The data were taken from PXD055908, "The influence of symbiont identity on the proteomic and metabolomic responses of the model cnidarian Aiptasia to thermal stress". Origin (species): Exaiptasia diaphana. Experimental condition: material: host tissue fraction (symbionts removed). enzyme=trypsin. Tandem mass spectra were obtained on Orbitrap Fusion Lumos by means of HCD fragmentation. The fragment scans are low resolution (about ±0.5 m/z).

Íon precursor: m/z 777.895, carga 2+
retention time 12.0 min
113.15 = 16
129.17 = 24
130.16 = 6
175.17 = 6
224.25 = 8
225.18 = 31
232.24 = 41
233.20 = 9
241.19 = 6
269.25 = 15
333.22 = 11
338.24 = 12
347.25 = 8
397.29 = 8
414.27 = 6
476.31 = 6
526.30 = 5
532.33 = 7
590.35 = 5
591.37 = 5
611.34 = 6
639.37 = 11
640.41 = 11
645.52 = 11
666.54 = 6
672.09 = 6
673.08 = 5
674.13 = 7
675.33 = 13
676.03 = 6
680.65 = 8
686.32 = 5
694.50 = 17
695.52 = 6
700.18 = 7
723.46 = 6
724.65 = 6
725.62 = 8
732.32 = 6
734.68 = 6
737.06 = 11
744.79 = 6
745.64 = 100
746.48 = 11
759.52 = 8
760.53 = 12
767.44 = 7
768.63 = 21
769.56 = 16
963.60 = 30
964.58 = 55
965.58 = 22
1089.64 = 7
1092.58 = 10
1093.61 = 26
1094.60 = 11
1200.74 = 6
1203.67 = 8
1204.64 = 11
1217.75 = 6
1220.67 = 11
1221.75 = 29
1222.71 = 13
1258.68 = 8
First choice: SHIQNNTDIGKEAK, 99%
Mods: none
Formula: C64H107N21O24
Calculated mass: 1553.7798 Da
Matched intensity: 19%
Cleavages seen: 9 of 13
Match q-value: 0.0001
Neutral mass: 1553.775 Da
Fragment assignments:
  347.25 y3
  532.33 y5
  645.52 y6
  760.53 y7
  1089.64 y10
  1217.75 y11
  734.68 y13²⁺
  225.18 b2
  338.24 b3
  694.50 b6
  129.17 y1-H2O
  1200.74 y11-NH3
  767.44 a7
  695.52 b6 isotope